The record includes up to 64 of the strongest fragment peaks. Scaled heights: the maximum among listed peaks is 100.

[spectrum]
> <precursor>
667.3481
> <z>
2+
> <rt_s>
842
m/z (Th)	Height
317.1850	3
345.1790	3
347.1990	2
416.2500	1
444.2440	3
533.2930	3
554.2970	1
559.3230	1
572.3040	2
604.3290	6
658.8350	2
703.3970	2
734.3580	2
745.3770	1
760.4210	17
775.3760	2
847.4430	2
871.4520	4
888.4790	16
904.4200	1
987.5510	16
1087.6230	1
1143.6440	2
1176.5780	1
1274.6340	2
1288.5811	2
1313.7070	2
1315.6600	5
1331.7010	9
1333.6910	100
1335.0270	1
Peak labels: 559.3230: y5, 745.3770: y7, 775.3760: b7, 904.4200: b8, 658.8350: prec-NH3 2+, 1333.6910: prec
Call: RPTSFADELAAR
Assignment confidence: 0.90
Modifications: none; Formula: C57H92N18O19; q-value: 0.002; Protein: WASH complex subunit 2 (Washc2, Q6PGL7); Protein positions: 281-292; Species: Mus musculus
Likely also present: TSGVVQGVASVAEK, 2+, precursor 666.36. Ions: 345.1790: b4, 444.2440: b5, 533.2930: y5, 572.3040: b6, 604.3290: y6, 703.3970: y7, 760.4210: y8, 888.4790: y9, 987.5510: y10, 1143.6440: y12

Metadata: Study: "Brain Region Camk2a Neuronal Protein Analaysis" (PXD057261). The sample material stems from Mus musculus. Experimental condition: extract: BONCAT-labelled protein enrichment (DBCO beads). Peptides were produced with trypsin as the protease. What were the spectra measured on? timsTOF Pro.